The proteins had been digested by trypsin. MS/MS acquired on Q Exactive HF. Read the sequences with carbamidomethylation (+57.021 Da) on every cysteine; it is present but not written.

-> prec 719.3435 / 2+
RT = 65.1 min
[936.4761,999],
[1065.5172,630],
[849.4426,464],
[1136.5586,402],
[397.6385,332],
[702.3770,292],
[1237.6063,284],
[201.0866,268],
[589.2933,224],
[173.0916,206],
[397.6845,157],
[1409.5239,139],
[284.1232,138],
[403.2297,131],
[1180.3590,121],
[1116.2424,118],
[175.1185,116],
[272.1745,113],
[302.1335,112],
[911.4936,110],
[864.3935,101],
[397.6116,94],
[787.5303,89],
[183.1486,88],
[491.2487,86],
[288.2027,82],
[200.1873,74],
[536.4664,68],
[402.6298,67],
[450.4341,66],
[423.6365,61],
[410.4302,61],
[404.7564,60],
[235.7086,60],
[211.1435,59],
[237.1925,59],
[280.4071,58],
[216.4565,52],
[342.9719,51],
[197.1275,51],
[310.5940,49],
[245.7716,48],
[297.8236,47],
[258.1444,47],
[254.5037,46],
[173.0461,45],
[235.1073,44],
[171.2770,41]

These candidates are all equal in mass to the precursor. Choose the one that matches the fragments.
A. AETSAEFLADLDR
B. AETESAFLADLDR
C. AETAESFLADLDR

Option: C; peptide: AETAESFLADLDR. Matched b and y ions by option: 9 for A, 9 for B and 11 for C.

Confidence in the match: 0.99
Ions assigned: a2 173.0916 | y1 175.1185 | b2 201.0866 | int(SF) 235.1073 | b3-H2O 284.1232 | b3 302.1335 | y3 403.2297 | y5 589.2933 | y6 702.3770 | y7 849.4426 | y8 936.4761 | y9 1065.5172 | y10 1136.5586 | y11 1237.6063